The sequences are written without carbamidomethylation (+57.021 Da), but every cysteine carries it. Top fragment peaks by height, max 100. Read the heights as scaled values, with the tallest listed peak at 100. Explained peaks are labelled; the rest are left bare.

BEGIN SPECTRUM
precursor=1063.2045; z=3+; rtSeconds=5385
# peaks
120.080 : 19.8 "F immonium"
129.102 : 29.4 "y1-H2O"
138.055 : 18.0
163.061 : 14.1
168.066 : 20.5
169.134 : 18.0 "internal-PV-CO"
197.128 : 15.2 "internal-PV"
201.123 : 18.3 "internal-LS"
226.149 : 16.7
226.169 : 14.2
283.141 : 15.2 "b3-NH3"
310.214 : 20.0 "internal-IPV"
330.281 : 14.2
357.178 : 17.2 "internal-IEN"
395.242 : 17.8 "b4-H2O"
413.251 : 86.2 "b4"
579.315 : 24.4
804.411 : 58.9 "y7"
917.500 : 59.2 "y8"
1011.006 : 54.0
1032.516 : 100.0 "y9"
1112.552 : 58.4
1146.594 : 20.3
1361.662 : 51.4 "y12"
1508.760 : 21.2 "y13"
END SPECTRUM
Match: GNKIPVIENLGATEDQFDTIDLSDNEIVK [60%]

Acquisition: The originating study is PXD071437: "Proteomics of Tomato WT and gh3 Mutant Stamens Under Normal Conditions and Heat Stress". Derived from Solanum lycopersicum. Stamens ground, lysed in SDT buffer, FASP tryptic digestion, nano-UPLC coupled to Q Exactive Plus orbitrap mass spectrometer. Digestion enzyme: trypsin.